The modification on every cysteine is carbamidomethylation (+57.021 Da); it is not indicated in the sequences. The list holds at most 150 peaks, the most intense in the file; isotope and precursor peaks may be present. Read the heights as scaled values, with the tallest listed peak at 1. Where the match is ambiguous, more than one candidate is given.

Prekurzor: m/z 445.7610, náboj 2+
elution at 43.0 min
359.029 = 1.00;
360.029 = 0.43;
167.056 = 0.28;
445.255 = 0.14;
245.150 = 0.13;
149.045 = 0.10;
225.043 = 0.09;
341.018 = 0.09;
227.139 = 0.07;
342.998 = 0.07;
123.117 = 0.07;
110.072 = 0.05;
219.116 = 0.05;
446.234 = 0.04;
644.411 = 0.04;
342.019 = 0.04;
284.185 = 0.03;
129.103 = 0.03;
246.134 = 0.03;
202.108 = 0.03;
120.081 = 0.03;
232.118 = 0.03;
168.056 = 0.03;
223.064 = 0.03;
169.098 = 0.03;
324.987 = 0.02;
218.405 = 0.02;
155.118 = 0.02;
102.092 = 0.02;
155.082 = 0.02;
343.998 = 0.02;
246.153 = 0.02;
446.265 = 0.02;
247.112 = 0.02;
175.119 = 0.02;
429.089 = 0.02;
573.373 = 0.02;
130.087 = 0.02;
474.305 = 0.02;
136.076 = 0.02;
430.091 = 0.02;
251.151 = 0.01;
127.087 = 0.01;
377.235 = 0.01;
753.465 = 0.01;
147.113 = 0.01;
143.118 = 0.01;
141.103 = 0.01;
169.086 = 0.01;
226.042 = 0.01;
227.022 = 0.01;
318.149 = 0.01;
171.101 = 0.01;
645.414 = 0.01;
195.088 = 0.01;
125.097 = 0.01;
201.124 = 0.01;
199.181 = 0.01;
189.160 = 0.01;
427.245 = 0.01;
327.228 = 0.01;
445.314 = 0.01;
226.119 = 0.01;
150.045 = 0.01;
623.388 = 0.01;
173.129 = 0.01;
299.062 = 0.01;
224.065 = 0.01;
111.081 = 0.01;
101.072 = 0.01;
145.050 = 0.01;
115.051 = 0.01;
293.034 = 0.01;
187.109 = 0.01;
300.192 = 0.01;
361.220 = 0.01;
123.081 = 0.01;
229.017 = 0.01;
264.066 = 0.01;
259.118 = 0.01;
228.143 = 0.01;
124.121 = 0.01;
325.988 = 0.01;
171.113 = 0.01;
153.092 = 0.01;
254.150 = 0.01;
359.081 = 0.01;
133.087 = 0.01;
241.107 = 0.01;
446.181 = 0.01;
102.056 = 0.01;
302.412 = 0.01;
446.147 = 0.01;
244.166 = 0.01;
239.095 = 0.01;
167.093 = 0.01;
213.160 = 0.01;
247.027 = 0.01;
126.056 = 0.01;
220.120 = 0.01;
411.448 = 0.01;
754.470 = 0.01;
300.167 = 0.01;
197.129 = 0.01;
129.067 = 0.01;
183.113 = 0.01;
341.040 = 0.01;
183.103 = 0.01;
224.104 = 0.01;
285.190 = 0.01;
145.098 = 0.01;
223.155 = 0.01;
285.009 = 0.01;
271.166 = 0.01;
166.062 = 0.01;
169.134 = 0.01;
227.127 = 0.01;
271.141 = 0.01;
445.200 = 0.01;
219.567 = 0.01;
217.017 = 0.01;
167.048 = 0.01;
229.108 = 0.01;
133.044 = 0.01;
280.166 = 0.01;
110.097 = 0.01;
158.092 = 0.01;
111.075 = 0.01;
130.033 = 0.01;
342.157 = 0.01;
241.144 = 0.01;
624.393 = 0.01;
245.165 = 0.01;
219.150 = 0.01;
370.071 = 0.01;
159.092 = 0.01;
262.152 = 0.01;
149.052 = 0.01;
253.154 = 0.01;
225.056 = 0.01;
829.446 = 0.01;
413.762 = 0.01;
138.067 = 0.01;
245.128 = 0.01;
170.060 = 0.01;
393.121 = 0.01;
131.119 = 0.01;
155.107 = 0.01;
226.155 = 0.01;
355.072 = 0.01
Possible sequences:
1. M[+15.9949]VAVLVSR - highly likely, 90%
PTMs: oxidation on M1; Formula: C38H71N11O11S; Theoretical neutral mass: 889.5055 Da; Matched intensity: 6%; Bond coverage: 6 of 7; Protein's organism: Homo sapiens; Observed mass: 889.507 Da
Annotated peaks: 175.12 = y1; 262.15 = y2; 361.22 = y3; 474.31 = y4; 573.37 = y5; 644.41 = y6; 247.11 = b2; 318.15 = b3; 158.09 = y1-NH3; 245.13 = y2-NH3; 183.11 = b2-CH4SO; 254.15 = b3-CH4SO; 219.12 = a2; 413.76 = parent-CH4SO 2+; 220.12 = a2 isotope; 645.41 = y6 isotope

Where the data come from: The analysed material came from Homo sapiens. Experimental condition: strain: U2OS; material: cells; treatment: MG132 (proteasome inhibitor); dose: 10 µM; time: 4 h; medium: DMEM with 10% fetal bovine serum; extract: diGly (K-ε-GG) antibody enrichment; fraction: pool P1. Protease used: trypsin. The mass spectrometer used was Q Exactive, with HCD as the fragmentation method.